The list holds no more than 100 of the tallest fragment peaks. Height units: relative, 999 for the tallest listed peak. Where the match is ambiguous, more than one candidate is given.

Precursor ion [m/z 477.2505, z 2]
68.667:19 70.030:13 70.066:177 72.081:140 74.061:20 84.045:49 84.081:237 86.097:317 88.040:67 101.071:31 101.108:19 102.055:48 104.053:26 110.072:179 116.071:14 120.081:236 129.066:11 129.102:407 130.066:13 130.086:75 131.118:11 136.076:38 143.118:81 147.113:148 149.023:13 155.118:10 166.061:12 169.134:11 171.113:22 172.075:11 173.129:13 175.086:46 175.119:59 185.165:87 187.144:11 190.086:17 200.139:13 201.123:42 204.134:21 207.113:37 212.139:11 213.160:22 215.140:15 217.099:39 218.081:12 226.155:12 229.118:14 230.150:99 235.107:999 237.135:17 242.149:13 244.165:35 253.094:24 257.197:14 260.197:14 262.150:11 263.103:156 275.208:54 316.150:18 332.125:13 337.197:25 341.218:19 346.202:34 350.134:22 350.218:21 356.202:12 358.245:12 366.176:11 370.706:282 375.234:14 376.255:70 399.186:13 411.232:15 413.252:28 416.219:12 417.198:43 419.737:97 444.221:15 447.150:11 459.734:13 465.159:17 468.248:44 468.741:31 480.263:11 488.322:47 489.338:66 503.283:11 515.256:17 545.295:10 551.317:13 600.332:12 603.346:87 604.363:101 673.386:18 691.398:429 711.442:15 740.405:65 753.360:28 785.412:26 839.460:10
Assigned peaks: 74.061 = immonium T | 84.081 = immonium K-NH3 | 86.097 = immonium L/I | 88.040 = a1 | 101.108 = immonium K | 120.081 = immonium F | 129.102 = y1-H2O | 130.086 = y1-NH3 | 147.113 = y1 | 187.144 = internal IT-CO | 201.123 = internal DI-CO | 212.139 = internal TK-H2O | 215.140 = internal IT | 229.118 = internal DI | 230.150 = internal TK | 235.107 = a2 | 257.197 = y2-H2O | 263.103 = b2 | 275.208 = y2 | 316.150 = internal SDI | 332.125 = b3-H2O | 337.197 = y6-H2O(2+) | 346.202 = y6(2+) | 350.134 = b3 | 358.245 = y3-H2O | 376.255 = y3 | 417.198 = internal SDIT | 419.737 = y7(2+) | 447.150 = b4-H2O | 465.159 = b4 | 468.248 = parent-H2O(2+) | 468.741 = parent-NH3(2+) | 489.338 = y4 | 604.363 = y5 | 673.386 = y6-H2O | 691.398 = y6
Peptide: DFSDITKK, near certain
Modifications: none; Molecular formula: C42H68N10O15; Explained intensity: 64%; Backbone bonds with an ion: 7 of 7; Measured neutral mass: 952.486 Da

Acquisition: Species in the dataset: Homo sapiens and Mus musculus. Cleavage enzyme: trypsin. The peptides were measured on Q Exactive.